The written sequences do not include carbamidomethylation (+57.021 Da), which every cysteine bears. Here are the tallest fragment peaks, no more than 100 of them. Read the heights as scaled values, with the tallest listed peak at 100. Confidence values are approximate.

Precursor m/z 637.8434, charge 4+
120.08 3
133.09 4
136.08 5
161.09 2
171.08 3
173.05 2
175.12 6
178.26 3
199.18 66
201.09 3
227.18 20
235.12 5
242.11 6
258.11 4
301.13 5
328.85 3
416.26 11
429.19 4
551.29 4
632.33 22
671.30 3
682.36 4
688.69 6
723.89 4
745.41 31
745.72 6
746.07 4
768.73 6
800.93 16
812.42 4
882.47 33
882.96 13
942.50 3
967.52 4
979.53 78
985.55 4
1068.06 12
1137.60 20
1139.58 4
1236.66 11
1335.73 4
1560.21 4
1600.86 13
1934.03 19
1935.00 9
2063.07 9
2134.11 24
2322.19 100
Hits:
#1 ILSTAEGIYHQVVSAPHLTDQIR (prob. 0.99)
Mods: none
Chemical formula: C113H182N32O35
Explained intensity: 84%
Cleavages seen: 16 of 22
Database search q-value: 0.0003
Precursor neutral mass: 2547.344 Da
Order not shown by the fragments: G7-Y9, H10-Q11, S14-A15, T19-D20, Q21-I22
Peak assignments:
136.08	immonium Y
175.12	y1
199.18	a2
201.09	AE internal
227.18	b2
235.12	PH internal
258.11	AEG internal
301.13	YH internal
416.26	y3
429.19	YHQ internal
632.33	y5
723.89	y13-NH3++
745.41	y6
745.72	y20+++
800.93	y14++
812.42	y22+++
882.47	y7
967.52	y17++
979.53	y8
1137.60	y10
1236.66	y11
1335.73	y12
1600.86	y14
1934.03	y17
2063.07	y18
2134.11	y19
2322.19	y21

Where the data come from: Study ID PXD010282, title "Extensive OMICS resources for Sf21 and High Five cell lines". Species listed for the study: Spodoptera frugiperda and Trichoplusia ni. The digestion used trypsin. Fragment m/z values are singly charged equivalents where a charge could be assigned, and as recorded otherwise.